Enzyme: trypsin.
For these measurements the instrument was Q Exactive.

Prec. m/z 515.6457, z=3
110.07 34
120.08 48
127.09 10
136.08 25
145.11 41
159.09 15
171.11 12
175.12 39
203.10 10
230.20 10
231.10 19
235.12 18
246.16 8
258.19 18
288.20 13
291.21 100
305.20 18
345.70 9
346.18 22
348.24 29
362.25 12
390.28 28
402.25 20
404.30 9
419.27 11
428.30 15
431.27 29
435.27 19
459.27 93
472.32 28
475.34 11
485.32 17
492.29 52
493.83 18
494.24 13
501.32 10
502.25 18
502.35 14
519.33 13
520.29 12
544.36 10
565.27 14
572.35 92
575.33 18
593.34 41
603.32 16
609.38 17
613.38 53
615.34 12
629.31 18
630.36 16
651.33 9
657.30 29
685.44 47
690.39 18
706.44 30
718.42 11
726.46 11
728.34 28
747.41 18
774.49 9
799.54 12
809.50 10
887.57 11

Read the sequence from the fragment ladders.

Since the precursor at m/z 515.6457 has charge 3+, its neutral mass is 1543.915 Da.

The y-ion series, read from the C-terminus, with a start of 19.018 (water plus a proton):
y1 291.21: +272.19 = K(+144.10)
y2 348.24: +57.03 = G
y3 435.27: +87.03 = S
y4 492.29: +57.02 = G
y5 593.34: +101.05 = T
y6 690.39: +97.05 = P
y7 747.41: +57.02 = G
The last y ion falls 797.51 short of MH+, which corresponds to an unread stretch

b ladder, starting at 1.007 for a proton, read from the N-terminus:
b2 346.18: +345.17 = tentatively N + S, after taking off the terminal +144.10, order unknown
b3 459.27: +113.09 = L/I
b4 572.35: +113.08 = L/I
b5 685.44: +113.09 = L/I

From b 685.44, y 747.41 and the neutral mass: 113.08 = L/I

That gives [345.17 Da]LLLLGPTGSGK[+144.1021]; these steps do not settle the rest. L = Leu or Ile.

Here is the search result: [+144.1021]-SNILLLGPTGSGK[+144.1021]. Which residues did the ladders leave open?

[+144.1021]-SN weighs 345.177, for the gap of 345.17.
Its calculated mass is 1543.918 Da, and the precursor gives 1543.915.

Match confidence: secure, 99%
Ions assigned:
145.11: cleaved tag
291.21: y1
345.70: y6++
346.18: b2
348.24: y2
431.27: a3
435.27: y3
459.27: b3
492.29: y4
544.36: a4
572.35: b4
575.33: y5-H2O
593.34: y5
685.44: b5
690.39: y6
747.41: y7